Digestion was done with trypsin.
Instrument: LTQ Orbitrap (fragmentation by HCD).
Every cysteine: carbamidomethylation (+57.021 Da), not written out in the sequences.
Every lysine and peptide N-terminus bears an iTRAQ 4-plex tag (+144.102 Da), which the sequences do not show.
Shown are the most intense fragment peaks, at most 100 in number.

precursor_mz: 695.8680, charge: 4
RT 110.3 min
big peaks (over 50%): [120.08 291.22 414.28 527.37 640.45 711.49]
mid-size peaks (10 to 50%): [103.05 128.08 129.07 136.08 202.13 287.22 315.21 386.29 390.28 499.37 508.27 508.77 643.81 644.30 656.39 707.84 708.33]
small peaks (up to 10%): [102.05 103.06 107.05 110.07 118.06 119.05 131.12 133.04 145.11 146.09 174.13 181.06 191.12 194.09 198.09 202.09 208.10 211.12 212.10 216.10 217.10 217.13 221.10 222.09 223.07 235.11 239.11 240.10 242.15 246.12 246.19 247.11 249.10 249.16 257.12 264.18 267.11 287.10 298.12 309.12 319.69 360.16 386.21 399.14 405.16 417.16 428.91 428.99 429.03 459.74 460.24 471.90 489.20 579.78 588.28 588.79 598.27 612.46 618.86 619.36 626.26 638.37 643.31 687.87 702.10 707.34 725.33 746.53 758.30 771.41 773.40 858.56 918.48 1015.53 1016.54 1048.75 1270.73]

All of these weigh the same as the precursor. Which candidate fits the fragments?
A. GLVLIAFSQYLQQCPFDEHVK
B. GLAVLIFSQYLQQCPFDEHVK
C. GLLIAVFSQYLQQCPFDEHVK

A

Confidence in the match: 0.99
Matched peaks: y1 = 291.22 | y2 = 390.28 | y3++ = 264.18 | y4 = 656.39 | y5 = 771.41 | y5++ = 386.21 | y6 = 918.48 | y6++ = 459.74 | y7 = 1015.53 | y7++ = 508.27 | y8++ = 588.28 | b1 = 202.13 | b2 = 315.21 | b3 = 414.28 | b4 = 527.37 | b5 = 640.45 | b6 = 711.49 | b7 = 858.56 | y4-H2O = 638.37 | y4-H2O++ = 319.69 | y8-NH3++ = 579.78 | y9-H2O++ = 643.31 | y9-NH3++ = 643.81 | y10-H2O++ = 707.34 | y10-NH3++ = 707.84 | a1 = 174.13 | a2 = 287.22 | a3 = 386.29 | a4 = 499.37 | a5 = 612.46 | int SQ-H2O = 198.09 | int SQ = 216.10 | int FS-H2O = 217.10 | int FS = 235.11 | int EH-CO = 239.11 | int LQ = 242.15 | int EH-H2O = 249.10 | int QQ = 257.12 | int EH = 267.11 | int PFD = 360.16 | int CPF = 405.16 | int QQC = 417.16 | int PFDE = 489.20 | int PFDEH = 626.26 | imm(H) = 110.07 | imm(F) = 120.08 | imm(C(cam)) = 133.04 | imm(Y) = 136.08 | cleaved tag = 145.11 | y7++ iso1 = 508.77 | y9-NH3++ iso1 = 644.30 | y10-NH3++ iso1 = 708.33 | y7 iso1 = 1016.54